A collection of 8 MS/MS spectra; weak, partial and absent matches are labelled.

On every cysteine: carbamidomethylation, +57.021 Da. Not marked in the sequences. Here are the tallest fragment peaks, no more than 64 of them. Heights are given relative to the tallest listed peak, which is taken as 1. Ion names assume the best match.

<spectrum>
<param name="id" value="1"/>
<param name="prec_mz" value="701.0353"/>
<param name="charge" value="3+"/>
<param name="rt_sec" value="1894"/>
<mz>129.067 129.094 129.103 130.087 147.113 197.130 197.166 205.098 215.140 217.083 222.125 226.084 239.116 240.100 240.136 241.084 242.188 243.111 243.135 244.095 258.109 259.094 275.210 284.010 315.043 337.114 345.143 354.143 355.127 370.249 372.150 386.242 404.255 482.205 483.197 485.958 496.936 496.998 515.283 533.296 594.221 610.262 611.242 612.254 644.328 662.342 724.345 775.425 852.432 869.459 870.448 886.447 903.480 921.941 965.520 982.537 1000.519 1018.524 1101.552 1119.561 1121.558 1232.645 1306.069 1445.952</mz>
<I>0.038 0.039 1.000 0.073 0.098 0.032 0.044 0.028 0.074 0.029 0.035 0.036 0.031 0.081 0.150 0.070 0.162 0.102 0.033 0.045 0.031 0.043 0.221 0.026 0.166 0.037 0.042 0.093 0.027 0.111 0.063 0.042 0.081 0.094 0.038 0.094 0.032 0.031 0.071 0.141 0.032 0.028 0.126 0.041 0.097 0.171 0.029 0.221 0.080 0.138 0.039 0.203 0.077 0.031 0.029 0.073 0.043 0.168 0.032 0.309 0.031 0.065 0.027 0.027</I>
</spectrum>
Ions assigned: 147.113: y1+ +K; 275.210: y2+ +K; 404.255: y3+ +E; 533.296: y4+ +E; 662.342: y5+ +E; 775.425: y6+ +L; 903.480: y7+ +Q; 1018.524: y8+ +D; 1119.561: y9+ +T; 1232.645: y10+ +I; 242.188: b2+ +LK; 370.249: b3+ +Q; 869.459: b7+; 982.537: b8+ +I; 129.103: y1-H2O+; 130.087: y1-NH3+; 386.242: y3-H2O+; 515.283: y4-H2O+; 644.328: y5-H2O+; 886.447: y7-NH3+; 1101.552: y9-H2O+; 921.941: y15-NH3++; 852.432: b7-NH3+; 965.520: b8-NH3+; 197.130: int(IT-H2O); 215.140: int(IT); 217.083: int(TD); 240.100: int(QE-H2O); 241.084: int(EE-H2O); 243.111: int(QN); 243.135: int(EI); 244.095: int(DQ); 258.109: int(QE); 259.094: int(EE); 345.143: int(TDQ)
Possible identities:
- LKQQNQEITDQLEEEKK	near certain
Elemental formula: C88H149N25O34
Calculated mass: 2100.0699 Da

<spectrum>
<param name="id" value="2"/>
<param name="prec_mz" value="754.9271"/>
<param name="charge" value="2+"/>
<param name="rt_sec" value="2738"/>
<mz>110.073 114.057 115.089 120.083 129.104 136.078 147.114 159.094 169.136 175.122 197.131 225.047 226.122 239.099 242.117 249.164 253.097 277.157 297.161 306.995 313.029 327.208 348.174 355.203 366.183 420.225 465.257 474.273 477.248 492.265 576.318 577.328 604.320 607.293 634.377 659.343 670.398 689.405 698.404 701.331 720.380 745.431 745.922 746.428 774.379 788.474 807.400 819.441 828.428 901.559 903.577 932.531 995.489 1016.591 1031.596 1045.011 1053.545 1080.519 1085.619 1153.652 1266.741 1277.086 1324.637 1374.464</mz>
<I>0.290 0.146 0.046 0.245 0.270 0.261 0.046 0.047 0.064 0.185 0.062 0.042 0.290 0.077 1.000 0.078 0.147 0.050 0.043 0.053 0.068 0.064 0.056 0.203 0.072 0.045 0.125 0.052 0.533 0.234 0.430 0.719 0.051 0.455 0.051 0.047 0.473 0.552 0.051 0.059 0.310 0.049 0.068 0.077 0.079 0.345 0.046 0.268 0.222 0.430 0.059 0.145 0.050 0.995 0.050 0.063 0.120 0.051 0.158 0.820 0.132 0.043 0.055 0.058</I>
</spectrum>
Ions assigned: 175.122: y1+ +R; 420.225: y4+ +GST; 477.248: y5+ +G; 576.318: y6+ +V; 689.405: y7+ +L; 788.474: y8+ +V; 901.559: y9+ +I; 1016.591: y10+ +D; 1153.652: y11+ +H; 577.328: y11++; 1266.741: y12+ +I; 226.122: b2-NH3+; 746.428: precursor-NH3++; 253.097: int(HD); 327.208: int(LVGG); 366.183: int(IHD); 110.073: imm(H)
Possible identities:
- [Carbamyl]-AKIHDIVLVGGSTR	near certain
Elemental formula: C65H113N21O20
Calculated mass: 1507.8471 Da

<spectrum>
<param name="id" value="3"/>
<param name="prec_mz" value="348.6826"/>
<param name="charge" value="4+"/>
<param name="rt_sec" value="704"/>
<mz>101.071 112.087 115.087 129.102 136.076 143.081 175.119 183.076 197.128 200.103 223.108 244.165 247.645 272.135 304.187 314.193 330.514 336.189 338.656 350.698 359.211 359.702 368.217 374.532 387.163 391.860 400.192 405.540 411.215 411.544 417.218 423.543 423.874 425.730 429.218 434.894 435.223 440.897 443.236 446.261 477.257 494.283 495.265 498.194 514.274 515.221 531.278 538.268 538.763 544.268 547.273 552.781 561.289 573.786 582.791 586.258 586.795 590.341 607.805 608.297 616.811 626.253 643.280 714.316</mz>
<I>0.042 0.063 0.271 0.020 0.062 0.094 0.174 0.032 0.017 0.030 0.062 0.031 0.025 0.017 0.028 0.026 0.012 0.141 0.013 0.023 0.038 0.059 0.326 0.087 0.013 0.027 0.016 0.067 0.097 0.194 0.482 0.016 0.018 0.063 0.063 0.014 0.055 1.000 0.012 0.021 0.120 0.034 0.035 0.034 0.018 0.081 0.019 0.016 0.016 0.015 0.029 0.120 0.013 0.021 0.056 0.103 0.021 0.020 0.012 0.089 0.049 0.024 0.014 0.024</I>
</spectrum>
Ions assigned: 175.119: y1+ +R; 494.283: y3+ +YR; 247.645: y3++; 304.187: y4++ +I; 368.217: y5++ +Q; 425.730: y6++ +D; 336.189: y7+++ +R; 561.289: y8++ +D; 374.532: y8+++; 417.218: y9+++ +Q; 440.897: y10+++ +A; 143.081: b2+ +AA; 314.193: y2-NH3+; 477.257: y3-NH3+; 590.341: y4-NH3+; 359.702: y5-NH3++; 495.265: y7-NH3++; 552.781: y8-NH3++; 616.811: y9-NH3++; 115.087: a2+; 200.103: int(AQ); 272.135: int(DR); 387.163: int(DRD); 400.192: int(QDR); 515.221: int(QDRD); 101.071: imm(Q); 112.087: imm(R-NH3); 136.076: imm(Y)
Possible identities:
- AAQDRDQIYRR	very likely
Elemental formula: C57H94N22O19
Calculated mass: 1390.7066 Da

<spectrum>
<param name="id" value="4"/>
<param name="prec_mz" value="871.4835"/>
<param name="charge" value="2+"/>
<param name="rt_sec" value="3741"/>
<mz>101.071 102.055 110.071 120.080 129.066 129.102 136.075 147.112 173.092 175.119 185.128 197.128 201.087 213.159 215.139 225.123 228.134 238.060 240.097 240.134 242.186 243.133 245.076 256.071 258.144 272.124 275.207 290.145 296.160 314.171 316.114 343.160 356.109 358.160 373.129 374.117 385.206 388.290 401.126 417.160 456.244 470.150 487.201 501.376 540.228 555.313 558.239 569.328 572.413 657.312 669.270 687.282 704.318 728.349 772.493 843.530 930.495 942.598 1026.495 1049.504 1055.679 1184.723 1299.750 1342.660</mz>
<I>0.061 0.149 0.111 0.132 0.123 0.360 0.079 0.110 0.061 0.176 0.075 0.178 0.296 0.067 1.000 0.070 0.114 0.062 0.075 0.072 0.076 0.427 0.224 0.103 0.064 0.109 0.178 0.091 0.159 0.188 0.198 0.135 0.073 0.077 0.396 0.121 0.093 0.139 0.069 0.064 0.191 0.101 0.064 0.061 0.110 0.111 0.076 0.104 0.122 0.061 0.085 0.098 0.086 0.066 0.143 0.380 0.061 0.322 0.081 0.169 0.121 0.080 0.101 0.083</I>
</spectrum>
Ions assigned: 147.112: y1+ +K; 275.207: y2+ +K; 388.290: y3+ +L; 501.376: y4+ +L; 572.413: y5+ +A; 772.493: y7+ +AE; 843.530: y8+ +A; 942.598: y9+ +V; 1055.679: y10+ +L; 1184.723: y11+ +E; 1299.750: y12+ +D; 243.133: b2+ +EI; 314.171: b3+ +A; 558.239: b5+ +ED; 687.282: b6+ +E; 129.102: y1-H2O+; 225.123: b2-H2O+; 296.160: b3-H2O+; 540.228: b5-H2O+; 669.270: b6-H2O+; 102.055: a1+; 215.139: a2+; 173.092: int(AE-CO); 185.128: int(IA); 201.087: int(AE); 213.159: int(LV); 242.186: int(LK); 245.076: int(ED); 272.124: int(AAE); 316.114: int(AED); 343.160: int(AAEA); 356.109: int(EDE-H2O); 358.160: int(DEL); 374.117: int(EDE); 385.206: int(AEAL); 487.201: int(EDEL)
Possible identities:
- EIAEDELVAAEALLKK	near certain
Elemental formula: C77H132N18O27
Calculated mass: 1740.9509 Da

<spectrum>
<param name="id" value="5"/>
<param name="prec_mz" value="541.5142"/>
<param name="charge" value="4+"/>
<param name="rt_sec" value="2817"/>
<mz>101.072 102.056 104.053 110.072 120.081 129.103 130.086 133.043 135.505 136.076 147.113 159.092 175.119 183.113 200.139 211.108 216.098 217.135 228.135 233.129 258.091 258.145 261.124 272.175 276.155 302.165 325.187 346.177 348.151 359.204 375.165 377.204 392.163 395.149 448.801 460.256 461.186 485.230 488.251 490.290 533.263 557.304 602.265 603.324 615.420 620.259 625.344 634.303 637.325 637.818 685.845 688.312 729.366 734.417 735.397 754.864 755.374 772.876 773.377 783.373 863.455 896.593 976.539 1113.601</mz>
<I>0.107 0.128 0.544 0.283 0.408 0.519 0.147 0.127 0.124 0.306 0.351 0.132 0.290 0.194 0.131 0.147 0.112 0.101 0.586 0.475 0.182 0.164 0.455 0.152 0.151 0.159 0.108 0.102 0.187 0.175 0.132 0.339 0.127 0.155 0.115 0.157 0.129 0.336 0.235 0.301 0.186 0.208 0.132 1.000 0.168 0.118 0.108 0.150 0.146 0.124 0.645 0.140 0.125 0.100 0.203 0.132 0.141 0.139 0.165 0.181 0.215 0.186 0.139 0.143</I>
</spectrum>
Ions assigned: 147.113: y1+ +K; 276.155: y2+ +E; 377.204: y3+ +T; 490.290: y4+ +L; 734.417: y6+ +MI; 863.455: y7+ +E; 976.539: y8+ +I; 1113.601: y9+ +H; 557.304: y9++; 637.325: y10++ +C; 685.845: y11++ +P; 729.366: y12++ +S; 772.876: y13++ +S; 228.135: b2+ +IN; 325.187: b3+ +P; 488.251: b4+ +Y; 129.103: y1-H2O+; 130.086: y1-NH3+; 258.145: y2-H2O+; 211.108: b2-NH3+; 602.265: b5-NH3+; 688.312: b6-H2O+; 200.139: a2+; 460.256: a4+; 233.129: int(PY-CO); 258.091: int(PC); 261.124: int(PY); 375.165: int(NPY); 392.163: int(PYM); 395.149: int(PCH); 102.056: imm(E); 104.053: imm(M); 110.072: imm(H); 133.043: imm(C(cam)); 136.076: imm(Y); 773.377: y13++ 13C
Possible identities:
- INPYMSSPCHIEMILTEK	near certain
Elemental formula: C94H151N23O29S3
Calculated mass: 2162.0210 Da

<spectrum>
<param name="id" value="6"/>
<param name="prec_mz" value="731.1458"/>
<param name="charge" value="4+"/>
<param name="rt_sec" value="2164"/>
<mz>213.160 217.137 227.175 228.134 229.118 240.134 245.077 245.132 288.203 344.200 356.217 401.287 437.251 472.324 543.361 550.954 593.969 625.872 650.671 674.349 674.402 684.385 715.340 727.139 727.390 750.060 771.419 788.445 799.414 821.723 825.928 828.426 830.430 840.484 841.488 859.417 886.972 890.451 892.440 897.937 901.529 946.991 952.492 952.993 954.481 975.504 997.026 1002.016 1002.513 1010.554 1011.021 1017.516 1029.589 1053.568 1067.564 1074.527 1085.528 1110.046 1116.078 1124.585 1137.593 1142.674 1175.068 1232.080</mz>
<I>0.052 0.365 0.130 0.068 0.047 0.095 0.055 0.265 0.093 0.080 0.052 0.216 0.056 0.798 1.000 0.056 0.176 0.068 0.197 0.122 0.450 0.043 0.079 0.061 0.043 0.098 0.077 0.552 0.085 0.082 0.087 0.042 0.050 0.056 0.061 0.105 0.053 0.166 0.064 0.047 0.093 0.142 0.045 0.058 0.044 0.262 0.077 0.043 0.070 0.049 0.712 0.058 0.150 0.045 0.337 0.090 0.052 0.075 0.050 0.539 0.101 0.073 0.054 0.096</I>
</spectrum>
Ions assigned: 288.203: y2+ +LR; 401.287: y3+ +L; 472.324: y4+ +A; 543.361: y5+ +A; 674.402: y6+ +M; 788.445: y7+ +N; 901.529: y8+ +L; 1029.589: y10+ +GA; 1142.674: y11+ +L; 227.175: b2+ +LL; 356.217: b3+ +E; 1010.554: b9+; 1124.585: b10+ +N; 825.928: b14++; 550.954: b14+++; 890.451: b15++ +E; 593.969: b15+++; 946.991: b16++ +L; 975.504: b17++ +G; 650.671: b17+++; 1011.021: b18++ +A; 674.349: b18+++; 1067.564: b19++ +L; 750.060: b20+++ +N; 771.419: y7-NH3+; 1002.016: b18-H2O++; 1002.513: b18-NH3++; 1116.078: b20-NH3++; 228.134: int(NL)
Possible identities:
- LLEKPKDADNLFEHELGALNMAALLR	near certain
Elemental formula: C130H213N35O39S
Calculated mass: 2920.5481 Da

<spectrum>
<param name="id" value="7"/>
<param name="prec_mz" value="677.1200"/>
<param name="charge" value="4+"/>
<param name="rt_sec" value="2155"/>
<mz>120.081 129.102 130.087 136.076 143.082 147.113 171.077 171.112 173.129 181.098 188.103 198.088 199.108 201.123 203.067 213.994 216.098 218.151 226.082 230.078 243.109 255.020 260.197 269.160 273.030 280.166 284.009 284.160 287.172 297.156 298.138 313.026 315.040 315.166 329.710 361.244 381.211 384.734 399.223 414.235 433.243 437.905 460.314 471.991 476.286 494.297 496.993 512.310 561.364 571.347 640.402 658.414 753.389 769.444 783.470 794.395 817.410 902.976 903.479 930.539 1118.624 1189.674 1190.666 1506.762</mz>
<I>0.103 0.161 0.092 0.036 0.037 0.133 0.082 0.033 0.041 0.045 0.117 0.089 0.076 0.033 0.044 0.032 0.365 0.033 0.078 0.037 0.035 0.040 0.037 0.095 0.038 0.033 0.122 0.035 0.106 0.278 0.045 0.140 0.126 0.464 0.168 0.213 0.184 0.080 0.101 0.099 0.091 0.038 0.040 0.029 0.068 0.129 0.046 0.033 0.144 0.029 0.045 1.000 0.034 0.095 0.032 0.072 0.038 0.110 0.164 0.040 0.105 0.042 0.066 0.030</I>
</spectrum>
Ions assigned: 147.113: y1+ +K; 260.197: y2+ +I; 361.244: y3+ +T; 460.314: y4+ +V; 561.364: y5+ +T; 658.414: y6+ +P; 329.710: y6++; 216.098: b2+ +NT; 315.166: b3+ +V; 414.235: b4+ +V; 902.976: b17++; 129.102: y1-H2O+; 130.087: y1-NH3+; 640.402: y6-H2O+; 769.444: y7-NH3+; 384.734: y7-H2O++; 198.088: b2-H2O+; 297.156: b3-H2O+; 298.138: b3-NH3+; 188.103: a2+; 287.172: a3+; 171.112: int(PT-CO); 173.129: int(TV-CO); 181.098: int(PT-H2O); 199.108: int(PT); 201.123: int(TV); 203.067: int(SD); 230.078: int(DN); 243.109: int(NQ); 399.223: int(PTVT); 512.310: int(PTVTI); 120.081: imm(F); 903.479: b17++ 13C
Possible identities:
- NTVVPTKKSQIFSTASDNQPTVTIK with an M+1 precursor	very likely
Elemental formula: C118H198N32O40
Calculated mass: 2703.4443 Da

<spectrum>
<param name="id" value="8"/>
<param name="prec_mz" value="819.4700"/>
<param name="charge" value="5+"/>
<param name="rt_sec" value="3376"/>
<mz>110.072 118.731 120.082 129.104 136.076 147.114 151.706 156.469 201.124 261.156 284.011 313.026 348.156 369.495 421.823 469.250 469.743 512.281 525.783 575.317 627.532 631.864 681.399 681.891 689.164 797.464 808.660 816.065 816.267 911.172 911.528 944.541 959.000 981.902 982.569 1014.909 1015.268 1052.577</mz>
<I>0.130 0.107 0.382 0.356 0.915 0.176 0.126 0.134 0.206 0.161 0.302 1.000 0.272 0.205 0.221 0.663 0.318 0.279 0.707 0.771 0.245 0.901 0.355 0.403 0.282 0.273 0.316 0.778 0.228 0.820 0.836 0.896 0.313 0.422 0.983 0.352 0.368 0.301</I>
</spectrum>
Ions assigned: 147.114: y1+ +K; 261.156: y2+ +N; 911.172: y24+++; 981.902: y26+++ +LV; 1014.909: y27+++ +V; 469.250: b8++; 525.783: b9++ +I; 575.317: b10++ +V; 631.864: b11++ +L; 681.399: b12++ +V; 129.104: y1-H2O+; 201.124: a2+; 110.072: imm(H); 120.082: imm(F)
Possible identities:
- LDKSQIHDIVLVGGSTRIPKIQKLLQDFFNGKELNK with an M+1 precursor	toss-up
- LDKSQIHDIVLVGGSTRIPKIQKLLQDFFN[Deamidated]GKELNK	long shot

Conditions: The sample originates from Homo sapiens. The digest was prepared with trypsin. The spectra were recorded with HCD fragmentation.